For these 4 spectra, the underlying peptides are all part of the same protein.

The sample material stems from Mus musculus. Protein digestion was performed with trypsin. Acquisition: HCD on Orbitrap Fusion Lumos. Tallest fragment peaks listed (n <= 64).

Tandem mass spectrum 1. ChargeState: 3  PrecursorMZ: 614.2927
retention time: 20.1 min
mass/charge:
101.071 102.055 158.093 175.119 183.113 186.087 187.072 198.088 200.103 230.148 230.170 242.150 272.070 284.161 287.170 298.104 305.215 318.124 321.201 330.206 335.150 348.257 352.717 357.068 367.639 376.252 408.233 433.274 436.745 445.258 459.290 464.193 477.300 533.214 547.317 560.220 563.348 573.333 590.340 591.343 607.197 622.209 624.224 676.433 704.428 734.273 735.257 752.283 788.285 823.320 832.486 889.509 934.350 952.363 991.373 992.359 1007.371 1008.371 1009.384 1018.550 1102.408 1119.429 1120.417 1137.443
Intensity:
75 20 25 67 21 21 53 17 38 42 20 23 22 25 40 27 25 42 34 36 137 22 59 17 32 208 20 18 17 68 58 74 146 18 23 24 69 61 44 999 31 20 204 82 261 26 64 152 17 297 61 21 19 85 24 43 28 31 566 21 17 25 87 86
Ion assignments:
ion	m/z
y1 +R	175.12
y2 +C(+57.02)	335.15
y3 +E	464.19
y4 +C(+57.02)	624.22
y5 +Q	752.28
y6 +A	823.32
y7 +E	952.36
y8 +G	1009.38
y9 +Q	1137.44
b1 +(+304.21)-A	376.25
b2 +T	477.30
b3 +N	591.34
b4 +L	704.43
b5 +Q	832.49
b6 +G	889.51
b7 +E	1018.55
y1-NH3	158.09
y2-NH3	318.12
y4-NH3	607.20
y5-H2O	734.27
y5-NH3	735.26
y5-H2O 2+	367.64
y7-H2O	934.35
y8-H2O	991.37
y8-NH3	992.36
y9-H2O	1119.43
y9-NH3	1120.42
y9-H2O 2+	560.22
b2-H2O	459.29
b3-H2O	573.33
a1	348.26
a3	563.35
a4	676.43
QG internal	186.09
GE internal	187.07
AQ internal	200.10
LQ internal	242.15
imm Q	101.07
imm E	102.06
cleaved tag	305.22
Ranking:
* (+304.21)-ATNLQGEAQC(+57.02)EC(+57.02)R | firm

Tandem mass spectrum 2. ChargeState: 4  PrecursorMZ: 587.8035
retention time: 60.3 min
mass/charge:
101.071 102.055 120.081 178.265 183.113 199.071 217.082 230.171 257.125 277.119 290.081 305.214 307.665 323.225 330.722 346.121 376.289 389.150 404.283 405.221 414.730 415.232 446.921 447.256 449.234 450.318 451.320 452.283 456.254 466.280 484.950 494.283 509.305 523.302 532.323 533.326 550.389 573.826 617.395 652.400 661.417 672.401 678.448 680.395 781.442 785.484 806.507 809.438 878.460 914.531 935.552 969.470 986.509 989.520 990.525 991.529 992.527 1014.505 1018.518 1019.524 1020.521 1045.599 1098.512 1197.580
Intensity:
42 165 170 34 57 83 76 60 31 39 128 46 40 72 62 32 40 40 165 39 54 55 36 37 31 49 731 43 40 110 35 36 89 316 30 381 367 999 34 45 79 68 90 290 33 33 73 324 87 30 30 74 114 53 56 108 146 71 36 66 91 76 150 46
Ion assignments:
ion	m/z
y1 +K(+304.21)	451.32
y2 +V	550.39
y3 +Q	678.45
y5 +GA	806.51
y6 +E	935.55
b1 +(+304.21)-V	404.28
b2 +E	533.33
b3 +F	680.40
b4 +E	809.44
b5 +C(+57.02)	969.47
b6 +E	1098.51
b7 +V	1197.58
y3-NH3	661.42
a1	376.29
a3	652.40
a4	781.44
SE-H2O internal	199.07
SE internal	217.08
GAQ internal	257.13
EF internal	277.12
EC(+57.02) internal	290.08
C(+57.02)EV internal	389.15
imm Q	101.07
imm E	102.06
imm F	120.08
cleaved tag	305.21
Ranking:
* (+304.21)-VEFEC(+57.02)EVSEEGAQVK(+304.21) | firm

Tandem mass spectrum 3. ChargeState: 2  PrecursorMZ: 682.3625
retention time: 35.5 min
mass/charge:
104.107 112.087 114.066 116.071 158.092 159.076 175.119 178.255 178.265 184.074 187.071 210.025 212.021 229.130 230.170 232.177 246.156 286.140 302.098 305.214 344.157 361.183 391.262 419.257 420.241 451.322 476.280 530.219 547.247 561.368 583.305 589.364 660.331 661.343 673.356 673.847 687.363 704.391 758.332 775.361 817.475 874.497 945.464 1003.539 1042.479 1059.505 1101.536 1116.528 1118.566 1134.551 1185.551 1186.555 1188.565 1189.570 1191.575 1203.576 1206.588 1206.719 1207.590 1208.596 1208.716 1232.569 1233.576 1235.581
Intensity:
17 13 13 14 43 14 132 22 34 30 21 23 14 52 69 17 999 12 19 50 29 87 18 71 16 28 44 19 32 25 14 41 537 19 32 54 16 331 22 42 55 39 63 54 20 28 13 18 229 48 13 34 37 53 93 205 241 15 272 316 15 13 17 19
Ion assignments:
ion	m/z
y1 +R	175.12
y2 +A	246.16
y3 +D	361.18
y5 +GE	547.25
y6 +L	660.33
y7 +D	775.36
y9 +GL	945.46
b1 +(+304.21)-N	419.26
b2 +G	476.28
b3 +L	589.36
b4 +D	704.39
b5 +L	817.48
b6 +G	874.50
b7 +E	1003.54
b8 +D	1118.57
y1-NH3	158.09
y2-NH3	229.13
y3-NH3	344.16
y5-NH3	530.22
y7-NH3	758.33
b4-NH3	687.36
b8-NH3	1101.54
a1	391.26
a3	561.37
prec-H2O 2+	673.36
prec-NH3 2+	673.85
GE-CO internal	159.08
GE internal	187.07
GLD internal	286.14
GED internal	302.10
imm R-NH3	112.09
cleaved tag	305.21
Ranking:
* (+304.21)-NGLDLGEDAR | firm

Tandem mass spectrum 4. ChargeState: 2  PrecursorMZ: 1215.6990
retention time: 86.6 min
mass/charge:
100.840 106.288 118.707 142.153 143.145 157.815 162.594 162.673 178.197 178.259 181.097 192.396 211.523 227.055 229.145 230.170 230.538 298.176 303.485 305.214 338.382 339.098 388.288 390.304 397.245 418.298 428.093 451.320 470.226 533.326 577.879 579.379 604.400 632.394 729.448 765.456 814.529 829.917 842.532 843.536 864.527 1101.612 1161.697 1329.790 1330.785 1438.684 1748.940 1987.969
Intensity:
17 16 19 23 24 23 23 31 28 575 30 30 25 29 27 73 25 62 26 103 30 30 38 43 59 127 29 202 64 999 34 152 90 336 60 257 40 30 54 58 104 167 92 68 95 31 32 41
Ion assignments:
ion	m/z
y1 +K(+304.21)	451.32
y2 +Q	579.38
y3 +W	765.46
y4 +V	864.53
y7 +PTV	1161.70
y9 +PA	1329.79
b1 +(+304.21)-L	418.30
b2 +D	533.33
b3 +V	632.39
b4 +P	729.45
b5 +I	842.53
b8 +SGD	1101.61
a1	390.30
a3	604.40
PIS internal	298.18
VPIS internal	397.25
PISGD internal	470.23
cleaved tag	305.21
b5 iso1	843.54
y9 iso1	1330.79
Ranking:
* (+304.21)-LDVPISGDPAPTVVWQK(+304.21) | firm

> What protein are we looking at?
Myosin-binding protein C, cardiac-type (Mybpc3, O70468).

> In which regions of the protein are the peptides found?
VEFECEVSEEGAQVK (467-481), LDVPISGDPAPTVVWQK (665-681), NGLDLGEDAR (1213-1222), ATNLQGEAQCECR (1251-1263).

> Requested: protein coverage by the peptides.
Coverage: 55 of 1270 residues, 4%.